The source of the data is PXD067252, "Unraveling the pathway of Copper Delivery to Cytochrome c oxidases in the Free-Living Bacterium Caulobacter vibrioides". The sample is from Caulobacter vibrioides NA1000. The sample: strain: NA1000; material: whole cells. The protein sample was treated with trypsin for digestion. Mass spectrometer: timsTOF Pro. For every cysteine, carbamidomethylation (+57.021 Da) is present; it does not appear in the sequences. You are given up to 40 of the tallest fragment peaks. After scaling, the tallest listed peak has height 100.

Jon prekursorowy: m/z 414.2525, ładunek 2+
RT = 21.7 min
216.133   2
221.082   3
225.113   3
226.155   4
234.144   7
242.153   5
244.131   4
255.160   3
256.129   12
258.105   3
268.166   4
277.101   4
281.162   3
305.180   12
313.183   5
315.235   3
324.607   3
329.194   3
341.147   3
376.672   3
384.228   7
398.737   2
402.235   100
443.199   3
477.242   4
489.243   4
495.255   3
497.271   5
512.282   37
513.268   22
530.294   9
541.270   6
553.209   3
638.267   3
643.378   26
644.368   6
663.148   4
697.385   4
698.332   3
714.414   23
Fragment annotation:
  234.144 y2 +SK
  305.180 y3 +A
  402.235 y4 +P
  530.294 y5 +Q
  643.378 y6 +L
  714.414 y7 +A
  216.133 y2-H2O
  384.228 y4-H2O
  512.282 y5-H2O
  513.268 y5-NH3
  313.183 y6-H2O++
  697.385 y7-NH3
  256.129 int. PAS
What it could be: {"LALQPASK": 0.99}
Matched intensity: 74%
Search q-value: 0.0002
Source protein: Conserved hypothetical membrane protein (CCNA_03532, A0A0H3CDJ6)
Taxon: Caulobacter vibrioides
Stretches of unproven order: S7-K8